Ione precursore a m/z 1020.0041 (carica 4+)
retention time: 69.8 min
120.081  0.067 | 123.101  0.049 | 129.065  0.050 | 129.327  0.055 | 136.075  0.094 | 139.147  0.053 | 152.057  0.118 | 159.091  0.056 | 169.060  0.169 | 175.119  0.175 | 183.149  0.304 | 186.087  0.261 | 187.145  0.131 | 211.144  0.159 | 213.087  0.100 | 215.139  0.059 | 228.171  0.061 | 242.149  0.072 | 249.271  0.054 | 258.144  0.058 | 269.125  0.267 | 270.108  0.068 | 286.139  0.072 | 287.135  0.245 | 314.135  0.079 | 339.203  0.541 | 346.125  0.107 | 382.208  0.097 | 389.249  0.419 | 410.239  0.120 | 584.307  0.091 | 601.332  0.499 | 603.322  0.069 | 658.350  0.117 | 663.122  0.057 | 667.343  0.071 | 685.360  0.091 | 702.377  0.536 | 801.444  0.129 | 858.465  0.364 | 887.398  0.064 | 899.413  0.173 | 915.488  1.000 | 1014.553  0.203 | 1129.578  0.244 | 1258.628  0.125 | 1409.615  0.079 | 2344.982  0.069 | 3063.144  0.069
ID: GQTIDGLATSGFIMNHYTGTVPLQAGSTEDVGGVTPDTLR (strong)
Elemental formula: C175H278N48O62S; Precursor error: +1.9 ppm; Explained intensity: 86%; Cleavages seen: 13 of 39; Protein: Glucose-methanol-choline oxidoreductase N-terminal domain-containing protein (PROFUN_10592, A0A2P6ND13); Taxon: Planoprotostelium fungivorum; Observed mass: 4075.987 Da; Stretches of unproven order: G1-Q2, I4-L7, A8-T28, P36-D37, T38-L39
What each peak is:
120.081,imm(F)
129.065,int AG
136.075,imm(Y)
169.060,b2-17
175.119,y1
183.149,int PL-28
186.087,b2
187.145,int TI-28
211.144,int PL
213.087,int PD
215.139,int TI
242.149,int LQ
258.144,int GTV
269.125,b3-18
270.108,b3-17
286.139,int IDG
287.135,b3
314.135,int TPD
339.203,int PLQ
346.125,int TED
382.208,b4-18
389.249,y3
410.239,int PLQA
584.307,y5-17
601.332,y5
667.343,b7-18
685.360,b7
702.377,y6
801.444,y7
858.465,y8
915.488,y9
1014.553,y10
1129.578,y11
1258.628,y12

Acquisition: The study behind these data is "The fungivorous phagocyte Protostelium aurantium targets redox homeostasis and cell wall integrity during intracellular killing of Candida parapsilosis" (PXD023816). Species in the dataset: Lodderomyces parapsilosis and Planoprotostelium fungivorum. Proteins were proteolysed with trypsin. Mass spectrometer used: Q Exactive HF.